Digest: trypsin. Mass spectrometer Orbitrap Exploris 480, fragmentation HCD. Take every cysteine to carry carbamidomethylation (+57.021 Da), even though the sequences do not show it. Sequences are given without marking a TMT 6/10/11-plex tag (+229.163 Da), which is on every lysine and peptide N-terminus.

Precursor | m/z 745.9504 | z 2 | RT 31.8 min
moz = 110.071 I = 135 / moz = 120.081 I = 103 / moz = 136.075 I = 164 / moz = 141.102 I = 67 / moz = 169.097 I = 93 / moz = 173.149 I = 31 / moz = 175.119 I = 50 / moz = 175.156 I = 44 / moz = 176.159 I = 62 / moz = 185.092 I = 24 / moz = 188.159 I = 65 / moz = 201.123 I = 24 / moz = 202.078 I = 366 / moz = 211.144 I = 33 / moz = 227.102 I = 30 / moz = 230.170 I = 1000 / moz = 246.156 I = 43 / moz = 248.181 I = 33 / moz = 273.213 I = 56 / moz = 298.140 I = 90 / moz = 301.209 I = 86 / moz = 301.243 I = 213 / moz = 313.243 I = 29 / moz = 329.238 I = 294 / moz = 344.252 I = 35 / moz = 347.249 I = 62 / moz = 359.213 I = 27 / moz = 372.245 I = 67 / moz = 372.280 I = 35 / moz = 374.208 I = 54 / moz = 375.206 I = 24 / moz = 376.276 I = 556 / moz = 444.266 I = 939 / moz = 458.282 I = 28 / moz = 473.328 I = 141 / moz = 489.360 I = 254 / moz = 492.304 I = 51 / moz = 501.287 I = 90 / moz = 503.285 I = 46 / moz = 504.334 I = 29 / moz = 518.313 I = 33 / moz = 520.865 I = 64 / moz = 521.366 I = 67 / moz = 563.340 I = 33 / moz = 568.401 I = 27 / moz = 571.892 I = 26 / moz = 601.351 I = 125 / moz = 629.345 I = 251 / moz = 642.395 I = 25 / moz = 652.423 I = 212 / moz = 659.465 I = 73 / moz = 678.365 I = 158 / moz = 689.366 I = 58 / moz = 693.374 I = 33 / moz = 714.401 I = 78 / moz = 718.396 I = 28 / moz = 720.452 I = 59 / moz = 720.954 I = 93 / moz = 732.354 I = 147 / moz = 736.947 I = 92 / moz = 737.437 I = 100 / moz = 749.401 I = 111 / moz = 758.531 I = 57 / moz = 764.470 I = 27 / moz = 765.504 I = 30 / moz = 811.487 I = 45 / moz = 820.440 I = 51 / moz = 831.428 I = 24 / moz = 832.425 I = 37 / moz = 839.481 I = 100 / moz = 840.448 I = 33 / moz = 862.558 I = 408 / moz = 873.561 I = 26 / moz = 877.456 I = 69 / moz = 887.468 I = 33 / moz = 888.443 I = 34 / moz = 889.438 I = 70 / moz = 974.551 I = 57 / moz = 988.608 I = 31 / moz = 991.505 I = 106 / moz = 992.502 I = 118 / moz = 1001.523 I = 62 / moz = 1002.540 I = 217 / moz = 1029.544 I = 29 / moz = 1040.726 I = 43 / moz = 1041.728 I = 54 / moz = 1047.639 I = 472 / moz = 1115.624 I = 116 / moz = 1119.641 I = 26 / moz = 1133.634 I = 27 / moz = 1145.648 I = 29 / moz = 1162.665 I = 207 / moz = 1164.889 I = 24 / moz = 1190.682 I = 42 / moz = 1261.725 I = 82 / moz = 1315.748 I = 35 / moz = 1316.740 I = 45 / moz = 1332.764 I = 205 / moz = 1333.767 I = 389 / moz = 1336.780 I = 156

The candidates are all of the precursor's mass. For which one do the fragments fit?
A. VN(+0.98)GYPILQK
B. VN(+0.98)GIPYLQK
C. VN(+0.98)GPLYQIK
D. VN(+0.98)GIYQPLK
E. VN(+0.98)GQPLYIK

E
b and y ions with a match: 8 for A, 8 for B, 9 for C, 9 for D and 14 for E.

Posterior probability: 0.99
Annotation:
* 376.28 = y_1
* 489.36 = y_2
* 652.42 = y_3
* 765.50 = y_4
* 862.56 = y_5
* 1047.64 = y_7
* 1162.67 = y_8
* 329.24 = b_1
* 444.27 = b_2
* 501.29 = b_3
* 629.35 = b_4
* 839.48 = b_6
* 1002.54 = b_7
* 1115.62 = b_8
* 1145.65 = y_8-NH3
* 301.24 = a_1
* 601.35 = a_4
* 811.49 = a_6
* 974.55 = a_7
* 736.95 = precursor-H2O^2
* 737.44 = precursor-NH3^2
* 211.14 = int PL
* 374.21 = int PLY
* 136.08 = imm(Y)
* 230.17 = cleaved tag